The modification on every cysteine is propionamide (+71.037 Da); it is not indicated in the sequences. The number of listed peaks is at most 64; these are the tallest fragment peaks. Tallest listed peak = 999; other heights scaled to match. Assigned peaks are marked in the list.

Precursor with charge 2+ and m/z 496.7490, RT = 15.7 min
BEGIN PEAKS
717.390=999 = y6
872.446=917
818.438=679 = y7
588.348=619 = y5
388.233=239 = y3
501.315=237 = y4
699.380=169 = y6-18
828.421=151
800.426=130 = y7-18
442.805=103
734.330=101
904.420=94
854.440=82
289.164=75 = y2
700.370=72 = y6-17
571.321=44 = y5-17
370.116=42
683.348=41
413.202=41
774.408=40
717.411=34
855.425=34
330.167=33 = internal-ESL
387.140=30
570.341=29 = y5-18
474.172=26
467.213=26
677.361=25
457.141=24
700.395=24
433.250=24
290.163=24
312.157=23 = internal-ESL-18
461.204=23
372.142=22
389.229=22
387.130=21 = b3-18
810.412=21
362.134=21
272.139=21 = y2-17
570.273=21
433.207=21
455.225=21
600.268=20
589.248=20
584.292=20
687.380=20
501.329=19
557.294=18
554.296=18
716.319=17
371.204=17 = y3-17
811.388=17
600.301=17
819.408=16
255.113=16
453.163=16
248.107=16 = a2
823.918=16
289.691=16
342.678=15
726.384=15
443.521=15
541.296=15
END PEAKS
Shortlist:
1) CTESLVNR: almost certain
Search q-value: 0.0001 | Neutral mass: 991.483 Da | Stretches of unproven order: N7-R8

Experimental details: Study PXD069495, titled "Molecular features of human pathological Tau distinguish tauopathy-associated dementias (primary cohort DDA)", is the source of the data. The biological material was derived from Homo sapiens. Cortex homogenised, sarkosyl-insoluble fraction isolated by ultracentrifugation, FASP trypsin digestion with acrylamide alkylation, C18 desalting; nanoElute C18 90 min gradient on timsTOF Pro in DDA-PASEF mode. Enzyme used for proteolysis: trypsin. The peptides were measured on timsTOF Pro.